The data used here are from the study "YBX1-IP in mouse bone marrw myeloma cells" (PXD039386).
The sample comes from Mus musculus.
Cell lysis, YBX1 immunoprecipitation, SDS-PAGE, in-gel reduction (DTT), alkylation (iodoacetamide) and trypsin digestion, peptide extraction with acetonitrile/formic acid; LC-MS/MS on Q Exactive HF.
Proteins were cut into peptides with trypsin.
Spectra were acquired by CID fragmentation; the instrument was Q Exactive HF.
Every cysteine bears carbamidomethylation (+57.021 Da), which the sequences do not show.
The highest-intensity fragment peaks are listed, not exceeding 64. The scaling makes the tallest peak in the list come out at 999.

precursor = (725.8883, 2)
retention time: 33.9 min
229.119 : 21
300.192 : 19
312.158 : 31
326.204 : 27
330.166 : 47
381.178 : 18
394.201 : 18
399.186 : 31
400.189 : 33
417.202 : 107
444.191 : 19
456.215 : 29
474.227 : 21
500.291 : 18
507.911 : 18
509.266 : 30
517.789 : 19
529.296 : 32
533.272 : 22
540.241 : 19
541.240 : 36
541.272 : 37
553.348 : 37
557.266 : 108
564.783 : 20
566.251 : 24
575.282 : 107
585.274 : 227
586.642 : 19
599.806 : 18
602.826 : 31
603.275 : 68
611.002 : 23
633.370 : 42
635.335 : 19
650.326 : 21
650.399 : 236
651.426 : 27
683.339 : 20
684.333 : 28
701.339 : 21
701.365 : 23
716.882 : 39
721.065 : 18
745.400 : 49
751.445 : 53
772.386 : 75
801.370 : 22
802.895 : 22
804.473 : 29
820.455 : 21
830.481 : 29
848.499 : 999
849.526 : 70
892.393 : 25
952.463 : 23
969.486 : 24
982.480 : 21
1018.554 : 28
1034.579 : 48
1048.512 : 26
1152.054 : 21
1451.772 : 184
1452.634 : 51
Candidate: LDTSWPTPPPALR - firm, 99%
Modifications: none
Formula: C67H103N17O19
Theoretical neutral mass: 1449.7616 Da
Protein match: Unconventional myosin-Ic (Myo1c, Q9WTI7)
Protein positions: 829-841
Taxon: Mus musculus
Cleavage: one end was not made by the enzyme
Ion assignments: y5 (553.348) | y6 (650.399) | y7 (751.445) | y8 (848.499) | y9 (1034.579) | y9^2 (517.789) | b2 (229.119) | b3 (330.166) | b4 (417.202) | b5 (603.275) | b7 (801.370) | y6-17 (633.370) | y8-18 (830.481) | y11-18^2 (602.826) | b3-18 (312.158) | b4-18 (399.186) | b5-18 (585.274) | a5 (575.282) | p-18^2 (716.882)